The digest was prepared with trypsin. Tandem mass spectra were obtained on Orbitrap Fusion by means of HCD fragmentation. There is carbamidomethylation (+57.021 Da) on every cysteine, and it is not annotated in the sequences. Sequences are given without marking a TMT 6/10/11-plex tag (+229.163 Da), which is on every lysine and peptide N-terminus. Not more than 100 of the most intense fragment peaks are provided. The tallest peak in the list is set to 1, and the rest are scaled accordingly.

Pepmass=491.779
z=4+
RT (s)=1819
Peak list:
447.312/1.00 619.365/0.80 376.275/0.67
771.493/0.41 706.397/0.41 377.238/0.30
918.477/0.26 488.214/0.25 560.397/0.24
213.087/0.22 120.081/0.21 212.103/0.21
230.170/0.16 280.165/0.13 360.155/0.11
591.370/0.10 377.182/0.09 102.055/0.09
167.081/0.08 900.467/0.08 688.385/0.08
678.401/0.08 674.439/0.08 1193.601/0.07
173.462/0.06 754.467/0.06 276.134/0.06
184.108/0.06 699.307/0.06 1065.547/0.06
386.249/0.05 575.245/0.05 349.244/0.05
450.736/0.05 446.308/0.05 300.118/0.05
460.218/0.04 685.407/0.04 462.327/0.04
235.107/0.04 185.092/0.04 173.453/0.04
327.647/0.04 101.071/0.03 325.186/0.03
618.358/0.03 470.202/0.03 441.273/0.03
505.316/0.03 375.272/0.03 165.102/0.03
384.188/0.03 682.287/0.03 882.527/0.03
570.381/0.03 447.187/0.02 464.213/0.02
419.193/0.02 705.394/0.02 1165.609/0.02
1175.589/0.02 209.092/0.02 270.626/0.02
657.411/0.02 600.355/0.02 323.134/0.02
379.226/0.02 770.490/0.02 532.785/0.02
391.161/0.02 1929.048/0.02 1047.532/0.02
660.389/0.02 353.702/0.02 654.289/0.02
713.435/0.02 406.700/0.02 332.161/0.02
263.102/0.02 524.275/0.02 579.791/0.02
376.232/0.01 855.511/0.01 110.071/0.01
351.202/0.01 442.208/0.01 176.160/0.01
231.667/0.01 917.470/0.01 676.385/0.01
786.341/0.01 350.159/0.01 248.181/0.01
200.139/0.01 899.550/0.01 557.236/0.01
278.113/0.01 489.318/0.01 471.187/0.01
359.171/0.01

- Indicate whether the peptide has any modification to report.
  Modifications to report: none.

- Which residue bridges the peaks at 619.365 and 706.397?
  The gap is 87.032, which matches serine (S), residue mass 87.032.

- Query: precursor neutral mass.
  (m/z − 1.00728) × 4 = 1963.087 Da.

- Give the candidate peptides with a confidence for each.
  FLESPDFQPNIAK - 99%

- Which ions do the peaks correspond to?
  * 376.275 = y1
* 447.312 = y2
* 560.397 = y3
* 674.439 = y4
* 771.493 = y5
* 386.249 = y5++
* 899.550 = y6
* 377.238 = b1
* 619.365 = b3
* 706.397 = b4
* 918.477 = b6
* 1065.547 = b7
* 1193.601 = b8
* 657.411 = y4-NH3
* 754.467 = y5-NH3
* 882.527 = y6-NH3
* 688.385 = b4-H2O
* 900.467 = b6-H2O
* 1047.532 = b7-H2O
* 1175.589 = b8-H2O
* 349.244 = a1
* 462.327 = a2
* 591.370 = a3
* 678.401 = a4
* 1165.609 = a8
* 167.081 = internal-SP-H2O
* 184.108 = internal-PN-CO
* 185.092 = internal-SP
* 212.103 = internal-PN
* 213.087 = internal-PD
* 235.107 = internal-DF-CO
* 263.102 = internal-DF
* 276.134 = internal-FQ
* 300.118 = internal-SPD
* 325.186 = internal-PNI
* 360.155 = internal-PDF
* 391.161 = internal-DFQ
* 447.187 = internal-SPDF
* 488.214 = internal-PDFQ
* 699.307 = internal-PDFQPN
* 101.071 = imm(Q)
* 102.055 = imm(E)
* 120.081 = imm(F)
* 230.170 = cleaved tag

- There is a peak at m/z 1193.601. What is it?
  m/z 1193.601 = b8; the first 8 residues (FLESPDFQ), charge 1+.

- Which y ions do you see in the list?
  y1, y2, y3, y4, y5 and y6.

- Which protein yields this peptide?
  Serine/threonine-protein phosphatase 2A 56 kDa regulatory subunit delta isoform (PPP2R5D, Q14738), residues 220 to 232; it is shared, with other genes numbering 1.

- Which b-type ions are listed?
  b1, b3, b4, b6, b7 and b8.